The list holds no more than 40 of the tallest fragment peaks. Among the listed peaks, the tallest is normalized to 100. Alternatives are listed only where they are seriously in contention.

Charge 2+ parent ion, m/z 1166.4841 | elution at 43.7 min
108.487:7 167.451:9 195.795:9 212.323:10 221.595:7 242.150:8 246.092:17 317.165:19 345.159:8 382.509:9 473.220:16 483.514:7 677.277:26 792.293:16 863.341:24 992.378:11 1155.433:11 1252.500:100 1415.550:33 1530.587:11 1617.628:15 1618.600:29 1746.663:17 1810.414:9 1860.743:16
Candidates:
* MGGVQLESDYPYEADNNNC[+57.0215]R - 99%
Modified residues: carbamidomethylation on C19
Formula: C95H142N28O37S2
Backbone bonds with an ion: 13 of 19
Neutral mass: 2330.954 Da
Order not fixed by the main ion series: M1-G3, N16-R20
Assignments: 677.277 y5, 792.293 y6, 863.341 y7, 992.378 y8, 1155.433 y9, 1252.500 y10, 1415.550 y11, 1530.587 y12, 1617.628 y13, 1746.663 y14, 246.092 b3, 345.159 b4, 473.220 b5, 317.165 a4, 242.150 internal-QL

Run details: Digested with trypsin. Spectra were recorded on Q Exactive using HCD fragmentation.